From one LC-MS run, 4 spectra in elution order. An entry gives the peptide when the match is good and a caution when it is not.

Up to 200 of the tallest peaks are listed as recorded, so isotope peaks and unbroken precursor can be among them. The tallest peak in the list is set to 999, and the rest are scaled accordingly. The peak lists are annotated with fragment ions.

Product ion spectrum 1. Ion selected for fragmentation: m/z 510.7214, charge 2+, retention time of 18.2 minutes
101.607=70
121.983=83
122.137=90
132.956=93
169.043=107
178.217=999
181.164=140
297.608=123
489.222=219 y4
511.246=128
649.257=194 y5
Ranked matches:
* EK(gg)C(cam)PGC(cam)R	strong, 85%
Theoretical neutral mass: 1019.4277 Da | Explained intensity: 18% | Protein's organism: Homo sapiens

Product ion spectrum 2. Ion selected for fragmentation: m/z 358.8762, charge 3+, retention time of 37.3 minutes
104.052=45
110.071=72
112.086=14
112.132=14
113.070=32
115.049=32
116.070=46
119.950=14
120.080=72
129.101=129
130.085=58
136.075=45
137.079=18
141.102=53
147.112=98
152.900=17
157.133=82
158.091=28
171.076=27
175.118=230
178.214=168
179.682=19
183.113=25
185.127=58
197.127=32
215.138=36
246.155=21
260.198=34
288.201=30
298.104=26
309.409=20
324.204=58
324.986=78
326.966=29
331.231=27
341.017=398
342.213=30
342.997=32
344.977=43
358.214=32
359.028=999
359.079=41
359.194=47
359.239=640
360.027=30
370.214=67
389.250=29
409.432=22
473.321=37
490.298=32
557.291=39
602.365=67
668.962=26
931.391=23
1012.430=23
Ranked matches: not identified

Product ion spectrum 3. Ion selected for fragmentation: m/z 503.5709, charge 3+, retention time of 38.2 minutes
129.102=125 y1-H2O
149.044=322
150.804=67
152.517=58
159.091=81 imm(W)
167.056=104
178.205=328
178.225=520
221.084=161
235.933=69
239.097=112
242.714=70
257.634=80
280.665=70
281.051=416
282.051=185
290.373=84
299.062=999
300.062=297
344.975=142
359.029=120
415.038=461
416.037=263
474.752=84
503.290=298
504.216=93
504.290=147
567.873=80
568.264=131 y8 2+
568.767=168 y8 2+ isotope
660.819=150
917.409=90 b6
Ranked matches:
* MK(gg)EREEMWQK	weak, 60%

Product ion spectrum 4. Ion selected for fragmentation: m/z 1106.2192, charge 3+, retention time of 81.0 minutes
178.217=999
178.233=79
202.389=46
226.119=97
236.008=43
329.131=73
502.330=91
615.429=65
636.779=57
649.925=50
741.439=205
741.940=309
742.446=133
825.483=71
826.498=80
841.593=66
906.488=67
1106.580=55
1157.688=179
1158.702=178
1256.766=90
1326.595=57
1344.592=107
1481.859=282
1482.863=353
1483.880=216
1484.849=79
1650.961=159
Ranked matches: unidentified

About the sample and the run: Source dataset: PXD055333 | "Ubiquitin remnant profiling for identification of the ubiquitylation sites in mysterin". The sample was sourced from Homo sapiens. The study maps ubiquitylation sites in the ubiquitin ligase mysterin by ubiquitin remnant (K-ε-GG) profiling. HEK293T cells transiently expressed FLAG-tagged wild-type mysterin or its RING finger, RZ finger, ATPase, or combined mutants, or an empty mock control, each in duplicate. Sample details: strain: HEK293T; material: cells; genotype: mysterin RING finger mutant (H4014N) overexpression; extract: K-ε-GG ubiquitin remnant peptide enrichment. The digest was prepared with trypsin. MS instrument: Orbitrap Fusion Lumos | fragmentation: HCD.